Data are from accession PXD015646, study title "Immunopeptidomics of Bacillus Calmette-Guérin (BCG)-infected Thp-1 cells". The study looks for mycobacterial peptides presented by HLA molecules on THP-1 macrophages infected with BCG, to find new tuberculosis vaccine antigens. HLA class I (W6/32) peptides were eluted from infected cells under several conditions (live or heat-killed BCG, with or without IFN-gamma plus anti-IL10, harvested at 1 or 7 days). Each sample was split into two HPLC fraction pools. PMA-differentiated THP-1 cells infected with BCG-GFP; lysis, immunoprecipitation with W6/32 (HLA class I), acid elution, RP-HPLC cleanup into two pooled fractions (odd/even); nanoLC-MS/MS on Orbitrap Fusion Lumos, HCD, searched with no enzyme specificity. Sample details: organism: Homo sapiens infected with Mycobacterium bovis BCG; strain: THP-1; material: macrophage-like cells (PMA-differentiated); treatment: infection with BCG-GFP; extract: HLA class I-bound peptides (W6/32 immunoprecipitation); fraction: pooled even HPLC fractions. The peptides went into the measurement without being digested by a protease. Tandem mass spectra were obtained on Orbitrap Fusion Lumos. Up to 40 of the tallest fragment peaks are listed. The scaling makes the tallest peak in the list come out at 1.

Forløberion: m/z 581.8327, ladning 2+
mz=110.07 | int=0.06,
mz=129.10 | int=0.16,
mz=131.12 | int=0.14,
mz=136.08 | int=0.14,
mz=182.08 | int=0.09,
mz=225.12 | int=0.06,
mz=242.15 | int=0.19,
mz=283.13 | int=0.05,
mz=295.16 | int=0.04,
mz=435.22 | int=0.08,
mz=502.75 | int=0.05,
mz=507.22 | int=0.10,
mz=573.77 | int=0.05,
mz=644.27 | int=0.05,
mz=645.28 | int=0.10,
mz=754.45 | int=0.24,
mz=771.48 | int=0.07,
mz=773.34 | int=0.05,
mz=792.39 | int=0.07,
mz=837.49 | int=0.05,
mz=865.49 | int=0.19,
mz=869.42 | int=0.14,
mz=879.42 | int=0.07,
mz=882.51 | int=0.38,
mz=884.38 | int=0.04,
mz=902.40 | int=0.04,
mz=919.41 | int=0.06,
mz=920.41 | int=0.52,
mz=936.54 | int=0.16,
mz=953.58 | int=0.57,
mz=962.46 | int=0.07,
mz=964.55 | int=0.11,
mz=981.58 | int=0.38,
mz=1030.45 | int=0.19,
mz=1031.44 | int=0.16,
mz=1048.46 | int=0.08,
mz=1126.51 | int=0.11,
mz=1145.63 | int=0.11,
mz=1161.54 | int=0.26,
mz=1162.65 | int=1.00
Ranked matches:
1. VQRKLEQVY - 0.90
PTMs: none; Formula: C52H87N15O15; Calculated monoisotopic mass: 1161.6506 Da; Precursor error: +0.2 ppm; Explained intensity: 48%; Protein: Pyrin (MEFV, O15553); Location: 462-470; Precursor neutral mass: 1161.651 Da; Order not fixed by the main ion series: V1-E6
Marked peaks: 1162.65 precursor | 953.58 a8 | 882.51 b7 | 981.58 b8 | 754.45 b6 | 865.49 b7-NH3 | 136.08 Imm-Y | 964.55 b8-NH3 | 182.08 y1